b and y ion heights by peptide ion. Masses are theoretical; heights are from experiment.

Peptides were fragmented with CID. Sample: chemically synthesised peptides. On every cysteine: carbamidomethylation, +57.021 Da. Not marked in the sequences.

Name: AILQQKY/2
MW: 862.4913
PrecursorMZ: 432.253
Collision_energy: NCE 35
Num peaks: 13
182.081 31 y1
185.128 36 b2
298.213 13 b3
310.176 6 y2
340.192 44 y5^2+
341.716 8 b6^2+
396.734 3 y6^2+
426.271 2 b4
438.235 4 y3
554.330 11 b5
566.293 28 y4
679.377 100 y5
682.425 35 b6

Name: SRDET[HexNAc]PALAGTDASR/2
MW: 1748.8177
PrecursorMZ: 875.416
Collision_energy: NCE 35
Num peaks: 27
262.151 3 y2
333.188 63 y3
359.167 28 b3
431.225 2 y9^2+
448.215 4 y4
488.210 39 b4
537.259 1 b8^2+
549.263 2 y5
606.284 13 y6
677.321 16 y7
753.850 1 y13^2+
790.405 6 y8
792.337 9 b5
831.900 2 y14^2+
861.442 5 y9
958.495 50 y10
960.427 3 b7
1073.511 7 b8
1144.548 6 b9
1201.570 2 b10
1262.622 49 y11
1302.617 2 b11
1391.665 31 y12
1417.644 100 b12
1488.681 8 b13
1506.692 19 y13
1575.713 6 b14

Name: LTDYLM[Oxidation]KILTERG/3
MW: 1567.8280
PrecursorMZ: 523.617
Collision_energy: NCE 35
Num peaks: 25
215.139 7 b2
288.161 2 y5^2+
330.166 2 b3
361.183 7 y3
408.751 2 y7^2+
441.225 5 b7^2+
462.231 52 y4
482.268 4 y8^2+
493.229 21 b4
497.768 20 b8^2+
538.810 6 y9^2+
554.310 20 b9^2+
575.315 47 y5
604.833 6 b10^2+
606.313 2 b5
620.342 11 y10^2+
669.355 18 b11^2+
677.855 100 y11^2+
688.399 2 y6
728.379 32 y12^2+
747.405 1 b12^2+
753.349 3 b6
816.494 1 y7
881.444 6 b7
994.528 6 b8

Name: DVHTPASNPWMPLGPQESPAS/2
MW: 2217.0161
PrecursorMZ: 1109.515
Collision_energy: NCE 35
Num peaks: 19
453.209 2 b4
621.299 1 b6
715.326 5 y7
772.347 10 y8
822.374 11 b8
885.431 1 y9
929.433 2 b17^2+
972.949 8 b18^2+
982.484 100 y10
1021.475 1 b19^2+
1052.002 2 y20^2+
1056.994 13 b20^2+
1236.547 85 b11
1396.657 12 y13
1446.683 12 b13
1503.705 5 b14
1510.699 1 y14
1857.859 2 b17
1944.891 3 b18

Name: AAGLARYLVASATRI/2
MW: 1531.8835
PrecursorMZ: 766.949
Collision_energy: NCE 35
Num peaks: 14
540.325 25 b6
547.320 25 y5
618.357 50 y6
695.912 25 y13^2+
701.402 100 b14^2+
717.425 50 y7
816.473 25 b8
830.509 25 y8
915.541 50 b9
986.578 38 b10
993.573 62 y9
1073.610 25 b11
1144.647 25 b12
1245.695 25 b13

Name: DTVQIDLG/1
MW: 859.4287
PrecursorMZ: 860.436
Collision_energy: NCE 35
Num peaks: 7
316.150 1 b3
444.209 5 b4
545.293 4 y5
557.293 17 b5
644.361 2 y6
672.320 19 b6
785.404 100 b7

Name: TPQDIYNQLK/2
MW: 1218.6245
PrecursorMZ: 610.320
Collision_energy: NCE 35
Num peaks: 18
199.108 3 b2
260.197 4 y2
327.166 2 b3
388.255 4 y3
389.727 3 y6^2+
442.193 14 b4
502.298 92 y4
511.269 21 y8^2+
555.277 16 b5
559.796 100 y9^2+
665.362 56 y5
718.341 6 b6
778.446 24 y6
832.384 2 b7
893.473 43 y7
960.442 4 b8
1021.531 23 y8
1073.526 4 b9

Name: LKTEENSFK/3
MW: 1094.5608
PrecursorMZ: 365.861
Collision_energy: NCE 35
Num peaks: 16
147.113 5 y1
242.186 7 b2
248.132 5 y4^2+
294.181 12 y2
301.163 19 b5^2+
343.234 2 b3
358.185 9 b6^2+
381.213 26 y3
401.701 5 b7^2+
427.698 35 y7^2+
472.277 5 b4
475.235 5 b8^2+
491.746 100 y8^2+
495.256 28 y4
601.319 5 b5
624.299 7 y5

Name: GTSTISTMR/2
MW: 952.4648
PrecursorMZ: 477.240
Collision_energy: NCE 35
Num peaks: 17
159.076 7 b2
175.119 21 y1
246.108 7 b3
304.165 3 y5^2+
306.159 21 y2
347.156 28 b4
354.689 17 y6^2+
398.205 31 y7^2+
407.207 17 y3
448.729 17 y8^2+
460.240 55 b5
494.239 86 y4
547.272 3 b6
607.323 100 y5
708.371 31 y6
779.360 7 b8
795.403 28 y7

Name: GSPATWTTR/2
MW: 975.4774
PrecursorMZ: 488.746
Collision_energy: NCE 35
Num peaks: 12
175.119 1 y1
276.167 1 y2
313.151 2 b4
377.214 3 y3
414.198 3 b5
416.719 100 y7^2+
460.235 1 y8^2+
563.294 6 y4
600.278 1 b6
664.341 5 y5
735.378 1 y6
832.431 2 y7

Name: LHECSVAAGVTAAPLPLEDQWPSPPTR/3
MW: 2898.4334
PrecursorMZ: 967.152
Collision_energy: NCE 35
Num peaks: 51
373.219 1 y3
463.213 2 b9^2+
470.272 28 y4
512.748 3 b10^2+
540.224 6 b4
542.265 2 y9^2+
557.304 5 y5
563.271 4 b11^2+
598.790 12 b12^2+
634.309 21 b13^2+
654.357 66 y6
663.328 1 y11^2+
682.835 5 b14^2+
711.854 73 y12^2+
726.324 5 b6
739.377 14 b15^2+
787.903 3 b16^2+
797.361 7 b7
816.923 100 y14^2+
840.436 16 y7
844.445 5 b17^2+
852.441 44 y15^2+
868.398 9 b8
887.960 13 y16^2+
908.967 4 b18^2+
925.420 11 b9
938.484 31 y17^2+
988.018 2 y18^2+
1016.529 8 y19^2+
1024.488 21 b10
1030.510 16 b20^2+
1052.047 6 y20^2+
1083.522 9 y9
1087.566 5 y21^2+
1125.536 6 b11
1137.100 2 y22^2+
1172.076 2 b22^2+
1180.616 2 y23^2+
1196.573 15 b12
1212.564 8 y10
1260.631 2 y24^2+
1264.118 2 b24^2+
1267.610 57 b13
1312.644 2 b25^2+
1325.648 6 y11
1364.663 2 b14
1422.701 50 y12
1477.747 22 b15
1535.785 3 y13
1632.838 39 y14
1703.875 6 y15

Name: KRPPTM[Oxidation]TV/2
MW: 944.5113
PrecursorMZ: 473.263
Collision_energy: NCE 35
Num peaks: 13
219.134 18 y2
285.203 53 b2
364.200 7 b6^2+
366.169 4 y3
409.215 1 y7^2+
414.723 32 b7^2+
467.217 11 y4
564.270 2 y5
580.357 2 b5
661.323 100 y6
727.392 21 b6
817.424 14 y7
828.440 2 b7